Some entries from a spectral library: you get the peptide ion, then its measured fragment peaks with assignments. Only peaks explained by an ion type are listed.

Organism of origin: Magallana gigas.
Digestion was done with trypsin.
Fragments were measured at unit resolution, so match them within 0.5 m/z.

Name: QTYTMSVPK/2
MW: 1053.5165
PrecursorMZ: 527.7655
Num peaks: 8
244.18 59 y2
430.33 50 y4
518.82 999 precursor-H2O 2+
561.29 40 y5
662.35 29 y6
793.33 155 b7-H2O
825.44 23 y7
826.52 12 y7 isotope
Reliability: 99%

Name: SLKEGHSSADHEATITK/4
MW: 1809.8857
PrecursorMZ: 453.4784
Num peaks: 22
173.17 192 a2
201.16 68 b2
248.26 60 y2
326.89 172 b6 2+
384.11 210 b11 3+
400.51 199 y7 2+
427.12 408 b12 3+
440.37 291 b9-H2O 2+ or b4-H2O
458.31 59 b4
462.35 70 y4
506.86 245 b10 2+
536.84 174 y10 2+
537.79 999 y15 3+
555.83 100 b16 3+
566.43 148 b11-H2O 2+
575.44 264 b11 2+ or y16 3+
580.47 465 y11 2+
662.39 144 y6
663.38 51 y6 isotope
717.02 91 b14-H2O 2+
725.98 79 b14 2+
742.02 60 y14 2+
Reliability: 99%

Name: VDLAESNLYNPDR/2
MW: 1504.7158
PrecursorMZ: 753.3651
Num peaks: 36
328.27 67 b3
387.21 808 y3
388.25 170 y3 isotope
501.17 999 y4
502.19 185 y4 isotope
528.26 130 b5
589.99 90 y10 2+
597.35 65 b6-H2O
615.24 55 b6
646.41 264 y11 2+
664.29 847 y5
665.34 165 y5 isotope
729.23 82 b7
744.11 365 precursor-H2O 2+
777.31 299 y6
778.46 61 y6 isotope
825.35 208 b8-NH3
826.34 53 b8-NH3 isotope
842.38 359 b8
843.46 61 b8 isotope
891.45 250 y7
892.44 123 y7 isotope
978.39 547 y8
979.37 237 y8 isotope
988.37 309 b9-NH3
989.36 89 b9-NH3 isotope
1005.38 376 b9
1006.41 138 b9 isotope
1101.56 96 b10-H2O
1102.50 175 b10-NH3
1107.41 287 y9
1108.46 151 y9 isotope
1119.47 548 b10
1120.49 231 b10 isotope
1178.48 190 y10
1179.43 57 y10 isotope
Reliability: 99%